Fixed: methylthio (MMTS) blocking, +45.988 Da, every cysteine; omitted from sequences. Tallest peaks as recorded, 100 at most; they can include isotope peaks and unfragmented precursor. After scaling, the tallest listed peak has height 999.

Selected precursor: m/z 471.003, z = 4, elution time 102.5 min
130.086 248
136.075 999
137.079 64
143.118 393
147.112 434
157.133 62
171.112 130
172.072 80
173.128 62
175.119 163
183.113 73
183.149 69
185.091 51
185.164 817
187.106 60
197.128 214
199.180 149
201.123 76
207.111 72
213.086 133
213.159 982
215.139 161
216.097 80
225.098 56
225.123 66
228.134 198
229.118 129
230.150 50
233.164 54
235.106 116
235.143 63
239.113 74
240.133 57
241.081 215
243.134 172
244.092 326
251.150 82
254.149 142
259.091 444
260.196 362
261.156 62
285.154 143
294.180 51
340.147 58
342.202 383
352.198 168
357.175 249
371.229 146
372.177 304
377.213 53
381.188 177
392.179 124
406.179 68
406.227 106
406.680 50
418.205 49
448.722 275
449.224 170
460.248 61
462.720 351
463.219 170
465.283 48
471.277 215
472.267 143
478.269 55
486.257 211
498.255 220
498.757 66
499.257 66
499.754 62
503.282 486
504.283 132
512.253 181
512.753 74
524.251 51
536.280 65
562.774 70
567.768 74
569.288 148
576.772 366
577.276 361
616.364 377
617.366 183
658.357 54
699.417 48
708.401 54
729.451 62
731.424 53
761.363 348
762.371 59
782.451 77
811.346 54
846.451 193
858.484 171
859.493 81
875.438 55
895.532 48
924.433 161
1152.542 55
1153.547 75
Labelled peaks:
mz,ion
147.11,y1 +K
260.20,y2 +I
503.28,y4 +NE
616.36,y5 +L
729.45,y6 +L
858.48,y7 +E
171.11,b2 +LG
761.36,b7
381.19,b7²⁺
924.43,b8 +Y
462.72,b8²⁺
512.25,b9²⁺ +V
1152.54,b10 +E
576.77,b10²⁺
498.26,b13³⁺ +LLN
130.09,y1-NH3
371.23,y3-H2O
486.26,y4-NH3
567.77,b10-H2O²⁺
143.12,a2
201.12,int VE-CO
215.14,int EL-CO
216.10,int QS
225.10,int SH
225.12,int EL-H2O
228.13,int LN
229.12,int VE
239.11,int HT
243.13,int EL
244.09,int NE
342.20,int VEL
357.18,int LNE
392.18,int YVE
136.08,imm Y
137.08,imm Y M+1
463.22,b8²⁺ M+1
504.28,y4 M+1
512.75,b9²⁺ M+1
577.28,b10²⁺ M+1
617.37,y5 M+1
762.37,b7 M+1
859.49,y7 M+1
1153.55,b10 M+1
Top candidate: LGQSHTHYVELLNEIK [0.99]
Modified residues: none
Theoretical neutral mass: 1879.9792 Da
Explained intensity: 55%
Source protein: Cytoplasmic tRNA 2-thiolation protein 2 (NCS2, P53923)
Protein positions: 409-424
Order not fixed by the main ion series: L1-G2, Q3-H7

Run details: The sample was prepared from Saccharomyces cerevisiae. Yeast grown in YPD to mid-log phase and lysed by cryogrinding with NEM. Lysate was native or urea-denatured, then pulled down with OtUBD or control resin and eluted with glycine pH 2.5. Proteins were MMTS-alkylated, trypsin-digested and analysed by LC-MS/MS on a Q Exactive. Proteins were digested with trypsin. MS/MS acquired on Q Exactive.